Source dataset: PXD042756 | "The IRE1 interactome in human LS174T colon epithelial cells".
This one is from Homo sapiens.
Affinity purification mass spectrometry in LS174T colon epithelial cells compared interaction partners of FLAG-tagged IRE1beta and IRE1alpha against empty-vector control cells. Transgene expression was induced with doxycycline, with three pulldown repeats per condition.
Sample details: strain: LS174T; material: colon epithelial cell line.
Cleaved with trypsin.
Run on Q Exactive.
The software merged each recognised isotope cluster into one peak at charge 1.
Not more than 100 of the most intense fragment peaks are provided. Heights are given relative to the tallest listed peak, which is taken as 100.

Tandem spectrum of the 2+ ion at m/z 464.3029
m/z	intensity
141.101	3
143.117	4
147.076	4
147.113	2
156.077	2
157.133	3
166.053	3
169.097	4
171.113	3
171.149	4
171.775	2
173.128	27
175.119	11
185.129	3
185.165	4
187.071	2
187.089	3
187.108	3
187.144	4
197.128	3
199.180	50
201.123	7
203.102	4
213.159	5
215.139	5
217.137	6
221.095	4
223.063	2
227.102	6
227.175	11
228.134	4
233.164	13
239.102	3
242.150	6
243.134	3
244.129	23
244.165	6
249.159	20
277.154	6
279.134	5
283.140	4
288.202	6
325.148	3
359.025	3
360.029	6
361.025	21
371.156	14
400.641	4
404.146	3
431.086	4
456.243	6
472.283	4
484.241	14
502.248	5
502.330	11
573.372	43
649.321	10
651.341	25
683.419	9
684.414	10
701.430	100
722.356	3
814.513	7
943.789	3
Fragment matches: 175.119 (y1 +R); 288.202 (y2 +I); 502.330 (y4 +TI); 573.372 (y5 +A); 701.430 (y6 +Q); 814.513 (y7 +I); 227.175 (b2 +II); 683.419 (y6-H2O); 199.180 (a2); 187.144 (int. TI-CO); 197.128 (int. TI-H2O); 215.139 (int. TI); 242.150 (int. IQ)
Best candidate: IIQATIIR, probability 99%
Mods: none
Calculated mass: 926.5913 Da
Share of listed intensity explained: 44%
Bonds covered: 6 of 7
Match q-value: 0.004
Species: Homo sapiens
Neutral mass: 926.591 Da
Specificity: one end was not made by the enzyme
Residues the ladder does not order: T5-I6